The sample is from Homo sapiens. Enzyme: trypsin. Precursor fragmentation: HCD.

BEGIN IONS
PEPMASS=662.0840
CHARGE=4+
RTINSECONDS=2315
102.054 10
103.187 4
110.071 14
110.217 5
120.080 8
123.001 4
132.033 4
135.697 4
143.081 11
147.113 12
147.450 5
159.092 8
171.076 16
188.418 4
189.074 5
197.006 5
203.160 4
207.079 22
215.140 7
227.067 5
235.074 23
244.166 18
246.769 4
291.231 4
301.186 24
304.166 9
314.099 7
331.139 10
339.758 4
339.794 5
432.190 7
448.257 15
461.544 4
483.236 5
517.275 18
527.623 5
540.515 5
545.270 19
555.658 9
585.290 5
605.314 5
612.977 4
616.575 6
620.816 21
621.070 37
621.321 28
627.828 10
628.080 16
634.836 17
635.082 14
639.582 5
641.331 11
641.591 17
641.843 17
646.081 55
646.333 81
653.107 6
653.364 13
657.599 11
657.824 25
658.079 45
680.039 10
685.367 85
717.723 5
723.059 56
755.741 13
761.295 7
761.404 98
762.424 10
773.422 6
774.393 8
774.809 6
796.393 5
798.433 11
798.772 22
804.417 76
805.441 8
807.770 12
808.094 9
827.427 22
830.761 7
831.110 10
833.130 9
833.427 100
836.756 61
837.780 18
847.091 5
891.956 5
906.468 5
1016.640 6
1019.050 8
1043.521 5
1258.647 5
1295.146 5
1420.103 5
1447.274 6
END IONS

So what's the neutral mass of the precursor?
M = (m/z − 1.00728) × 4 = 2644.307 Da.

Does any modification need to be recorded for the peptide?
Yes. The peptide carries the following: oxidation on M1.

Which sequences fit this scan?
M(ox)SEDLPYEVRRAQEINHLFGPK
Reliability: very high, 99%
Not ruled out: none in contention

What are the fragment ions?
[(102.054, "Imm-E"), (110.071, "Imm-H"), (120.080, "Imm-F"), (147.113, "y1"), (171.076, "b2-CH4SO"), (207.079, "a2"), (235.074, "b2"), (244.166, "y2"), (301.186, "y3"), (448.257, "y4"), (646.081, "p-CH4SO++++"), (646.333, "p-CH4SO++++ isotope"), (657.824, "p-NH3++++"), (658.079, "p-NH3++++ isotope"), (685.367, "y17+++"), (723.059, "y18+++"), (761.404, "y19+++"), (804.417, "y20+++"), (833.427, "y21+++")]

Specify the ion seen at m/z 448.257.
What appears at m/z 448.257 is y4, namely the last 4 residues (FGPK), charge 1+.

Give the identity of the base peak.
The ion y21+++ accounts for m/z 833.427: the last 21 residues (SEDLPYEVRRAQEINHLFGPK), charge 3+.

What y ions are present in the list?
y1, y2, y3, y4, y17, y18, y19, y20 and y21.